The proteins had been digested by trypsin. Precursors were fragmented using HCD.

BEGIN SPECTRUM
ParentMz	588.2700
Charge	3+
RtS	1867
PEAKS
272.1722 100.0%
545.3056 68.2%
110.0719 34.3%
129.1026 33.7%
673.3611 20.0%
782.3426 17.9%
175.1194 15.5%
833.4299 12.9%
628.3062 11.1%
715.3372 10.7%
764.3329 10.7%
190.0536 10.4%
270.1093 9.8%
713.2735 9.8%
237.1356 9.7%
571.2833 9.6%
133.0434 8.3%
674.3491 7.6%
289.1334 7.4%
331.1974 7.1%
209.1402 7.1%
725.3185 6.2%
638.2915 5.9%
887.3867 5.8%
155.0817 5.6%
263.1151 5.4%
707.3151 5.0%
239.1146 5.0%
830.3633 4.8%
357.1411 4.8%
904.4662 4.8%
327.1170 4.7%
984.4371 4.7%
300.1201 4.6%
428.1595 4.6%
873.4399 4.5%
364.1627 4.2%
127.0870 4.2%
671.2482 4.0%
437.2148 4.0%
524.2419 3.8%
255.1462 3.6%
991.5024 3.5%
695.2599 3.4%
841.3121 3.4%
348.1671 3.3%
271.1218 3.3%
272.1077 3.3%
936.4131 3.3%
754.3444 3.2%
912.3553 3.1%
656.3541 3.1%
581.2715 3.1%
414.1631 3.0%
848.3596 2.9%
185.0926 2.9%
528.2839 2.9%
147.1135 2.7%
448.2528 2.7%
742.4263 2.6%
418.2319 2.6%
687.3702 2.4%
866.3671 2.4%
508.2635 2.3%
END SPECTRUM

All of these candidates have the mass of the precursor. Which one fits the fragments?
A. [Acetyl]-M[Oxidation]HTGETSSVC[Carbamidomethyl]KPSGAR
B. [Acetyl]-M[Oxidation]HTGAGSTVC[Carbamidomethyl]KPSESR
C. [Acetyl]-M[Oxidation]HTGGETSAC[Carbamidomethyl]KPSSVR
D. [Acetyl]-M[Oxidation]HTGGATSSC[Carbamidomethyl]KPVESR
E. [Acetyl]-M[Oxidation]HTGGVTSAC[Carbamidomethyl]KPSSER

Option C. For the b and y ions, the match counts are 4 for A, 4 for B, 10 for C, 4 for D and 4 for E.

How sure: firm, 99%
Fragment matches: immonium H 110.0719 | immonium C(cam) 133.0434 | y1 175.1194 | b1 190.0536 | b2-CH4SO 263.1151 | b2 327.1170 | b3-CH4SO 364.1627 | b3 428.1595 | y4 448.2528 | y5-NH3 528.2839 | y5 545.3056 | b6 671.2482 | y7 833.4299 | b8-H2O 841.3121 | b9-CH4SO 866.3671 | y8 904.4662 | b9-H2O 912.3553 | y9 991.5024